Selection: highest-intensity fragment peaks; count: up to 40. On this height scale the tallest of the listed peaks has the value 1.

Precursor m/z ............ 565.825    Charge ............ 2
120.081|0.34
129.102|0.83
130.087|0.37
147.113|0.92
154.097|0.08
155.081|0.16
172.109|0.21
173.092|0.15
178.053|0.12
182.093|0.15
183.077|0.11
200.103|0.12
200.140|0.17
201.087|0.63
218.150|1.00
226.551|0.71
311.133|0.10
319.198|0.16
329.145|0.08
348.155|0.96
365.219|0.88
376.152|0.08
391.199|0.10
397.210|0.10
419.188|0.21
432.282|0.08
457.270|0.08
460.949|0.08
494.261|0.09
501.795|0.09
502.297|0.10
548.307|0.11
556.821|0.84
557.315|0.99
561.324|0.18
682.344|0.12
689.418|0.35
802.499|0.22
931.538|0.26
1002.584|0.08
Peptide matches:
1) QAEIKELTAK (0.99)
Modifications: none; Chemical formula: C49H87N13O17; Theoretical neutral mass: 1129.6343 Da; Share of listed intensity explained: 69%; Bonds covered: 9 of 9; From protein: Uncharacterized protein (FOMPIDRAFT_1047406, S8EDH0); Neutral mass: 1129.635 Da
Assigned peaks:
ion	m/z
y1	147.113
y2	218.150
y3	319.198
y4	432.282
y5	561.324
y6	689.418
y7	802.499
y8	931.538
y9	1002.584
y9^2	501.795
b2	200.103
b3	329.145
y1-H2O	129.102
y1-NH3	130.087
y2-H2O	200.140
y8-H2O^2	457.270
b2-H2O	182.093
b2-NH3	183.077
b3-H2O	311.133
b6-NH3	682.344
a2	172.109
precursor-H2O^2	556.821
precursor-NH3^2	557.315
internal TA-H2O	155.081
internal TA	173.092
internal AE	201.087
y9^2 iso1	502.297

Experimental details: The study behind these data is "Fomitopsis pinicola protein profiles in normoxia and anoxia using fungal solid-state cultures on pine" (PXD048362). Species sampled: Fomitopsis pinicola. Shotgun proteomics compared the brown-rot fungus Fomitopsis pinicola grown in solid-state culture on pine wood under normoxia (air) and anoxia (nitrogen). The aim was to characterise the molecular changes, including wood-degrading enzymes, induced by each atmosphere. For digestion, trypsin was used. Instrument of acquisition: Orbitrap Exploris 480.